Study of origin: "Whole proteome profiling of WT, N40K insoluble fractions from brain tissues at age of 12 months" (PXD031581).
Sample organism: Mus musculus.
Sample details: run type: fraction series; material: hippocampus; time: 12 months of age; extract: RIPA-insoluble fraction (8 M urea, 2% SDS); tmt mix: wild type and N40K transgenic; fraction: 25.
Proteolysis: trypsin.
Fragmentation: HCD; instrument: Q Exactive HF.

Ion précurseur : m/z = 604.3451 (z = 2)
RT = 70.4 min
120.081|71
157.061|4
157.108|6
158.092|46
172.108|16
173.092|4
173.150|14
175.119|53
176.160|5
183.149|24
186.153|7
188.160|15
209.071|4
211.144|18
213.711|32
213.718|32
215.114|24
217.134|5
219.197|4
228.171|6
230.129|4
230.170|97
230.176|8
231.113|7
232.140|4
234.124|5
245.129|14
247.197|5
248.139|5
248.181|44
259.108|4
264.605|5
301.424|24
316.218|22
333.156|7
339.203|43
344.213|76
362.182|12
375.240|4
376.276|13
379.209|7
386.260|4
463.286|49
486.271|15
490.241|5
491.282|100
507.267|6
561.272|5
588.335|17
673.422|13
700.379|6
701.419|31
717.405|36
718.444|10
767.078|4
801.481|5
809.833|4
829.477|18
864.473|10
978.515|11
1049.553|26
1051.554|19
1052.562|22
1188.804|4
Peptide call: [TMT6plex]-NFPLQFGR [0.99]
PTMs: a TMT 6/10/11-plex tag on the N-terminus; Chemical formula: C54[13C]4H87N14[15N]O13; Theoretical neutral mass: 1206.6712 Da; Mass error: +3.7 ppm; Explained intensity: 69%; Bonds covered: 7 of 7; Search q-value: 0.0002; Source protein: CWF19-like protein 1 (Cwf19l1, Q8CI33); Position in protein: 483-490; Order taken from the database: none
Fragment ions:
120.081|71 imm. F
157.061|4 n/a
157.108|6 y1-H2O
158.092|46 y1-NH3
172.108|16 n/a
173.092|4 n/a
173.150|14 n/a
175.119|53 y1
176.160|5 n/a
183.149|24 int PL-CO
186.153|7 n/a
188.160|15 n/a
209.071|4 n/a
211.144|18 int PL
213.711|32 n/a
213.718|32 n/a
215.114|24 y2-NH3
217.134|5 int FP-CO
219.197|4 n/a
228.171|6 n/a
230.129|4 n/a
230.170|97 intact tag
230.176|8 n/a
231.113|7 n/a
232.140|4 y2
234.124|5 n/a
245.129|14 int FP
247.197|5 n/a
248.139|5 n/a
248.181|44 n/a
259.108|4 n/a
264.605|5 n/a
301.424|24 n/a
316.218|22 a1
333.156|7 int QFG
339.203|43 int PLQ
344.213|76 b1
362.182|12 y3-NH3
375.240|4 n/a
376.276|13 n/a
379.209|7 y3
386.260|4 n/a
463.286|49 a2
486.271|15 int FPLQ
490.241|5 y4-NH3
491.282|100 b2
507.267|6 y4
561.272|5 n/a
588.335|17 b3
673.422|13 a4
700.379|6 y6-NH3
701.419|31 b4
717.405|36 y6
718.444|10 n/a
767.078|4 n/a
801.481|5 a5
809.833|4 n/a
829.477|18 b5
864.473|10 y7
978.515|11 n/a
1049.553|26 n/a
1051.554|19 n/a
1052.562|22 n/a
1188.804|4 n/a